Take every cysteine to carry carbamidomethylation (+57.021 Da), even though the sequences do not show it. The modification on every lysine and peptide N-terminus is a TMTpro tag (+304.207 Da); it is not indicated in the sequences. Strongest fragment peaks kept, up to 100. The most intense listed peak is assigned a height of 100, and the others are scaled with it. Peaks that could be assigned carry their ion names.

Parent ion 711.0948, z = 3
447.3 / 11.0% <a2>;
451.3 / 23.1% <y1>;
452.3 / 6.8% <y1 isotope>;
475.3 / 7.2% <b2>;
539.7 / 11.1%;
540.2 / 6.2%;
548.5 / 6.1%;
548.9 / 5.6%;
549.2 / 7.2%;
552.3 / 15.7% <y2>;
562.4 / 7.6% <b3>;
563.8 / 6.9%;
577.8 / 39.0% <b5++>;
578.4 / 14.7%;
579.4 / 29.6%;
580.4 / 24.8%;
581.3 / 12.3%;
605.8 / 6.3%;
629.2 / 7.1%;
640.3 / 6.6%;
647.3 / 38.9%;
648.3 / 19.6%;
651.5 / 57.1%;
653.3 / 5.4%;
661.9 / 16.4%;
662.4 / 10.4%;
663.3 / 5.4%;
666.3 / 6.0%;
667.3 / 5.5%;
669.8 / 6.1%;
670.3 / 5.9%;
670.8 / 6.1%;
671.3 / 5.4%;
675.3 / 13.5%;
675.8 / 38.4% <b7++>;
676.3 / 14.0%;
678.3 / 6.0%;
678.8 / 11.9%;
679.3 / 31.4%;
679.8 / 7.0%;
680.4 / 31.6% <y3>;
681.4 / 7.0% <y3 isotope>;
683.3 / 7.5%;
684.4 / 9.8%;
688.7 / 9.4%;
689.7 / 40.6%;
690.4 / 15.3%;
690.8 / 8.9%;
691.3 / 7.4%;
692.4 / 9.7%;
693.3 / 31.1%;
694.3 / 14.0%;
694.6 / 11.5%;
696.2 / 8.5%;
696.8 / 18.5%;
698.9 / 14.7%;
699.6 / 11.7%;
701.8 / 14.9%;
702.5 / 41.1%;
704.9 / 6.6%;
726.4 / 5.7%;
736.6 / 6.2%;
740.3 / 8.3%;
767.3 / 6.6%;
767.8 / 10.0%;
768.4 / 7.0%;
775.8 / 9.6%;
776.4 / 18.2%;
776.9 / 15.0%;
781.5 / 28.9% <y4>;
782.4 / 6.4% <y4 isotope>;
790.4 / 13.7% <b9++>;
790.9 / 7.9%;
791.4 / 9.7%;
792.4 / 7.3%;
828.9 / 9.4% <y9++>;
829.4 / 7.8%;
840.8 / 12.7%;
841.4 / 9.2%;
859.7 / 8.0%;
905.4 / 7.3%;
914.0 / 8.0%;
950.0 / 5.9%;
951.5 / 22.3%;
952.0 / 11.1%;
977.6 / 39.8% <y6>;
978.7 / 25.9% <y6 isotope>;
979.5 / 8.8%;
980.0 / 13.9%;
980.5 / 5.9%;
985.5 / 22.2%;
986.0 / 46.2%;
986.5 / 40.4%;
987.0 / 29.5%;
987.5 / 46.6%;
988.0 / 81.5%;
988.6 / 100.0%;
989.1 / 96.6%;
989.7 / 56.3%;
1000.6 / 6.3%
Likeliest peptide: GISCKPVTQTK
Estimated probability: 99%
Modifications: only the fixed ones
Formula: C75[13C]21H166N18[15N]6O26S
Precursor mass error: -1.3 ppm
Explained intensity: 18%
Protein match: Zinc finger MYM-type protein 6 (ZMYM6, O95789)
Position in protein: 690-700
Species: Homo sapiens
Order taken from the database: G1-I2, C4-K5, P6-V7

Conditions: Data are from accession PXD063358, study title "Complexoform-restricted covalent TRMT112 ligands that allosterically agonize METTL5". Sample: Homo sapiens. Sample conditions: strain: Ramos; material: cells; extract: streptavidin enrichment of probe-labelled proteins (protein-directed ABPP); method: TMT multiplex, MS3, Orbitrap; multiplexed conditions: DMSO or competitors FWG-1A, FWG-1B, FWG-2A, FWG-2B (50 µM, 3 h) followed by alkyne probes FWG-3A, FWG-3B, FWG-4A, FWG-4B (10 µM, 1 h); fraction: 10. Digested with trypsin. Frag. method: CID. Fragment masses are of low resolution, good to about 0.5 m/z.